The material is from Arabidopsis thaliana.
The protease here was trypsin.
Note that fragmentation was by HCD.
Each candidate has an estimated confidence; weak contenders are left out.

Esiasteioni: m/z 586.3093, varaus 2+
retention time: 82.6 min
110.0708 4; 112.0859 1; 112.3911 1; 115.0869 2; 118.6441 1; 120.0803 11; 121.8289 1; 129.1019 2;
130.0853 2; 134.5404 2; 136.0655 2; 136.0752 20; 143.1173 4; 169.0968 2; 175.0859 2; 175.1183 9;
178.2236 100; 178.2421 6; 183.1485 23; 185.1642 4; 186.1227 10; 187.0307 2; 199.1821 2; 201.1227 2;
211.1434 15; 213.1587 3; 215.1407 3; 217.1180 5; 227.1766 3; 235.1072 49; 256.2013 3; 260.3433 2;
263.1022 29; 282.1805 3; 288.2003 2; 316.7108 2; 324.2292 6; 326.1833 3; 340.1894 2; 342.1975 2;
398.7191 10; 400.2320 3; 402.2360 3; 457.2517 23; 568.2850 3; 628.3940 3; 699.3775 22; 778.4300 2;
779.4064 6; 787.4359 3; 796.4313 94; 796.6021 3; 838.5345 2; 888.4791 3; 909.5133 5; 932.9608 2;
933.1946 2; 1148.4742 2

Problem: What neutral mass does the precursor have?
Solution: Applying (m/z − 1.00728) × 2 yields 1170.604 Da.

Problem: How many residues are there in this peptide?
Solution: Peptide length = 11 residues.

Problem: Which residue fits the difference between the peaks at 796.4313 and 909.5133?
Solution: A gap of 113.0820 fits leucine or isoleucine (L/I), residue mass 113.0841.

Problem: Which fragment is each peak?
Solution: 175.1183 (y1) | 400.2320 (y4) | 457.2517 (y5) | 699.3775 (y7) | 796.4313 (y8) | 398.7191 (y8++) | 909.5133 (y9) | 263.1022 (b2) | 326.1833 (y3-NH3) | 568.2850 (y6-H2O) | 779.4064 (y8-NH3) | 235.1072 (a2) | 169.0968 (int PA) | 183.1485 (int LP-CO) | 211.1434 (int LP) | 324.2292 (int LPL) | 340.1894 (int PLE) | 112.0859 (R-NH3 immonium) | 120.0803 (F immonium)

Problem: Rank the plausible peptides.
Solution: DFLPLEGGPAR
Confidence: 99%
Other possibilities: none close

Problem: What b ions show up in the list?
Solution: b2.

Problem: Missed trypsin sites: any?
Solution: No missed cleavages.

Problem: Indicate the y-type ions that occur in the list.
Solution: y1, y4, y5, y7, y8 and y9.

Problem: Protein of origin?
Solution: AT5g04600/T32M21_200 (T32M21_200, Q9LZ65), residues 36 to 46.